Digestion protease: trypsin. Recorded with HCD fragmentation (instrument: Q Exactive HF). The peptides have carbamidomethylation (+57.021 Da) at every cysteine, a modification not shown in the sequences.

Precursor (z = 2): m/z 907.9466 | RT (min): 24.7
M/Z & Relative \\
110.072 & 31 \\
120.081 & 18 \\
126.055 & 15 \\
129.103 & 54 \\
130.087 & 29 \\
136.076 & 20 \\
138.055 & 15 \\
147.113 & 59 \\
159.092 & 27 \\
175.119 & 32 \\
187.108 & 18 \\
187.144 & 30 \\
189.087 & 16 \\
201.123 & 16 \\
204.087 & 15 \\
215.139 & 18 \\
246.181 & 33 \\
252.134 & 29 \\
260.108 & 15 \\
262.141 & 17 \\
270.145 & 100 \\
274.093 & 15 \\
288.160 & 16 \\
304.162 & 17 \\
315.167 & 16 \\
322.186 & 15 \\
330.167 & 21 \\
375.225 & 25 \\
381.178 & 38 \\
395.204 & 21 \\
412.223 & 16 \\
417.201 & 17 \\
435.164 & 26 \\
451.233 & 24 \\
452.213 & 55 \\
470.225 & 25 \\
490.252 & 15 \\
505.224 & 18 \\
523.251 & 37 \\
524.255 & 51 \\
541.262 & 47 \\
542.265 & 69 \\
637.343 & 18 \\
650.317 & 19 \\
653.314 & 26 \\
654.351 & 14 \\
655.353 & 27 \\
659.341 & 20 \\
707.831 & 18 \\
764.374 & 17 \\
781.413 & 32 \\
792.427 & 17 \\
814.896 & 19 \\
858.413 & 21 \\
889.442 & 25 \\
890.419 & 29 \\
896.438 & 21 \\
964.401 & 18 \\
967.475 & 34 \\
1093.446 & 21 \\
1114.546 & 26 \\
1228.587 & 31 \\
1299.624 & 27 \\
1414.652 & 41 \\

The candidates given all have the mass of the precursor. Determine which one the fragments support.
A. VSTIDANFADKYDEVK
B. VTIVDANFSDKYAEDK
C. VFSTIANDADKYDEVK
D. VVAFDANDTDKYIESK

A, sequence VSTIDANFADKYDEVK. Matches among the b and y ions: 18 for A, 4 for B, 9 for C and 2 for D.

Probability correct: 99%
Peak annotations:
immonium F: 120.081
y1-18: 129.103
y1-17: 130.087
immonium Y: 136.076
y1: 147.113
b2: 187.108
y2: 246.181
b3-18: 270.145
int. ADK: 315.167
int. TID: 330.167
y3: 375.225
int. STID: 417.201
y4: 490.252
y11^2+: 650.317
y5: 653.314
y12^2+: 707.831
y13^2+: 764.374
y6: 781.413
y14^2+: 814.896
y15^2+: 858.413
y7: 896.438
y8: 967.475
y9: 1114.546
y10: 1228.587
y11: 1299.624
y12: 1414.652